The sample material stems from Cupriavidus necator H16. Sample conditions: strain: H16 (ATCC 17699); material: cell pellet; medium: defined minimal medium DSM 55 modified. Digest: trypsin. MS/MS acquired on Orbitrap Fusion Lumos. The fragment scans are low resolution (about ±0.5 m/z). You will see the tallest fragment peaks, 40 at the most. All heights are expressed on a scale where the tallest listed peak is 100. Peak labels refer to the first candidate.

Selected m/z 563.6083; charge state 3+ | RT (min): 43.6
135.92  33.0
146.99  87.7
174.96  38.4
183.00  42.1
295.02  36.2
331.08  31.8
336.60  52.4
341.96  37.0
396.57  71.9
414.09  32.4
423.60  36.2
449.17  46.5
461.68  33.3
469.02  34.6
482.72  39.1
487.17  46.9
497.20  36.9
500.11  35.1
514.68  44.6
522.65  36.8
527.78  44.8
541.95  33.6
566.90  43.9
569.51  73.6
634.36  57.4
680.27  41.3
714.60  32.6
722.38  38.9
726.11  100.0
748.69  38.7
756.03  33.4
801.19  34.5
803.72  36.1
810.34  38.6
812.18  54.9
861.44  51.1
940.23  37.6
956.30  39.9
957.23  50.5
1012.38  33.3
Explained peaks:
487.17	y5
634.36	y6 +M(+15.99)
861.44	y8 +QV
722.38	y14(2+)
801.19	y16(2+) +SA
174.96	b2 +SS
956.30	b10
146.99	y1 or a2
ID: SSAGAHGLM(+15.99)QVM(+15.99)PATAK (confidence 0.98)
PTMs: oxidation on M9 and oxidation on M12
Precursor error: +0.5 ppm
Share of listed intensity explained: 22%
Bonds covered: 7 of 16
Organism: Cupriavidus necator